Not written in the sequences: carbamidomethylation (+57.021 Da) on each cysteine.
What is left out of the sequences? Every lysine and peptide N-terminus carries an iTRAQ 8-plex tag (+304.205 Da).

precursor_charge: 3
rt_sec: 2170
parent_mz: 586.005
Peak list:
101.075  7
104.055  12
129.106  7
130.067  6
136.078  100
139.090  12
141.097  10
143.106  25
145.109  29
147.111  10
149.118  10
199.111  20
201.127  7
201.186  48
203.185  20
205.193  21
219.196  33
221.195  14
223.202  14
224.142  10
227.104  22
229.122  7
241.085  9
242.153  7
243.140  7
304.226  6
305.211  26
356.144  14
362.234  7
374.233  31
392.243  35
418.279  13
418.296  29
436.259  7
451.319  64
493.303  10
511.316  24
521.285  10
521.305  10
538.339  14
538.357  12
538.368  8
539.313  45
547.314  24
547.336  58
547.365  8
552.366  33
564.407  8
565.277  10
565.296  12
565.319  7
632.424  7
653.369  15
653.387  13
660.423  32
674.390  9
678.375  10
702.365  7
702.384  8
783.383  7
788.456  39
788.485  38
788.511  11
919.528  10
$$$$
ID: IELQMALDSK
Probability correct: 99%
Next best: none
Molecular formula: C63[13C]14H134N18[15N]2O23S
Intensity explained: 25%
Backbone bonds with an ion: 8 of 9
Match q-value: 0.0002
Source protein: Rho-associated protein kinase 2 (ROCK2, A0ABI7XUY4)
Organism: Felis catus
Marked peaks:
451.319	y1
547.336	b2
788.485	b4
660.423	b3
418.296	b1
305.211	tag ion
653.369	y3
538.357	y2
104.055	Imm-M
919.528	b5
632.424	a3

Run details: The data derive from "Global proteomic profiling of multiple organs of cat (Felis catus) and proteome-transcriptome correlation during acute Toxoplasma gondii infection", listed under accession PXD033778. Sample species: Felis catus. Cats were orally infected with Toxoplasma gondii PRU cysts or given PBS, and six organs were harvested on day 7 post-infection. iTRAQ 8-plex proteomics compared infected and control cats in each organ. Sample conditions: time: 7 days post-infection. The protease used was trypsin. Which instrument? TripleTOF 5600.